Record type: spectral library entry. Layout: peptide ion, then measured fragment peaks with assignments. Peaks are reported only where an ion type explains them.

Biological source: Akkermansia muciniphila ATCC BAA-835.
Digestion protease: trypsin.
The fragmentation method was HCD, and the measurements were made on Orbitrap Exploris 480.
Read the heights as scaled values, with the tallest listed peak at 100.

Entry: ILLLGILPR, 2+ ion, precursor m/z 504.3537
1. (175.12 3) = y(1)
2. (199.18 63) = a(2)
3. (227.18 68) = b(2)
4. (255.14 8) = y(2)-NH3
5. (272.17 7) = y(2)
6. (284.20 6) = int. LLG
7. (340.26 23) = b(3)
8. (368.23 1) = y(3)-NH3
9. (385.26 9) = y(3)
10. (397.28 5) = int. LLLG
11. (453.34 1) = b(4)
12. (498.34 7) = y(4)
13. (510.36 2) = b(5)
14. (555.36 100) = y(5)
15. (668.44 72) = y(6)
16. (781.53 93) = y(7)
17. (894.61 14) = y(8)
Estimated probability: 99%

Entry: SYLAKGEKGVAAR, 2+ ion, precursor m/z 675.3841
1. (175.12 41) = y(1)
2. (200.14 19) = int. AK
3. (223.11 32) = a(2)
4. (251.10 49) = b(2)
5. (364.19 43) = b(3)
6. (435.22 15) = b(4)
7. (458.27 21) = y(9) 2+
8. (473.29 16) = y(5)
9. (493.79 36) = y(10) 2+
10. (550.33 43) = y(11) 2+
11. (601.38 16) = y(6)
12. (666.87 25) = precursor-NH3 2+
13. (730.42 11) = y(7)
14. (787.44 100) = y(8)
15. (915.54 37) = y(9)
16. (986.57 34) = y(10)
17. (1099.66 14) = y(11)
Estimated probability: 99%